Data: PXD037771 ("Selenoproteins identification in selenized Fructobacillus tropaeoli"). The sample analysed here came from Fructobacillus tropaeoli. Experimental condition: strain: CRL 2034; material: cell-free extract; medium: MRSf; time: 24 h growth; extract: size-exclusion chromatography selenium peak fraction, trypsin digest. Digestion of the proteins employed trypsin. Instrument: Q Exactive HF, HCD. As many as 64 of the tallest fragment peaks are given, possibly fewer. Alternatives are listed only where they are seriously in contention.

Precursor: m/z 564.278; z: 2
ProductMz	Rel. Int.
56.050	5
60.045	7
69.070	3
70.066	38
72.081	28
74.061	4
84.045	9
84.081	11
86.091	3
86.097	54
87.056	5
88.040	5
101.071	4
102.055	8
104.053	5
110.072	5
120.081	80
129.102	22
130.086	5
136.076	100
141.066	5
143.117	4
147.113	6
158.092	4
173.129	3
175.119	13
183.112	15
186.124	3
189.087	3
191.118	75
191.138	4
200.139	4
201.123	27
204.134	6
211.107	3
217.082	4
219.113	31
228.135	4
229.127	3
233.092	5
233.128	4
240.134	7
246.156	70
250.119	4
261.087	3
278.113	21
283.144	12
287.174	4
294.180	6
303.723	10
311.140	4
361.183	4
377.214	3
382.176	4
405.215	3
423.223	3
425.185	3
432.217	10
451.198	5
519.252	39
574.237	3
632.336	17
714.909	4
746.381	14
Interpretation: AFYNLSADAR
Posterior probability: 0.99
Not ruled out: n/a
Molecular formula: C50H74N14O16
Calculated mass: 1126.5407 Da
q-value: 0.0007
Observed mass: 1126.541 Da
Cleavage: one end was not made by the enzyme
Residues the ladder does not order: A1-F2
Marked peaks: y1 (175.119) | y2 (246.156) | y3 (361.183) | y4 (432.217) | y5 (519.252) | y6 (632.336) | y7 (746.381) | b2 (219.113) | b3 (382.176) | y1-NH3 (158.092) | y2-NH3 (229.127) | a2 (191.118) | int LS-CO (173.129) | int LS-H2O (183.112) | int NL-CO (200.139) | int LS (201.123) | int NL (228.135) | int YN-CO (250.119) | int YN (278.113) | int FY-CO (283.144) | int FY (311.140) | int FYN (425.185) | imm S (60.045) | imm L/I (86.097) | imm N (87.056) | imm D (88.040) | imm F (120.081) | imm Y (136.076)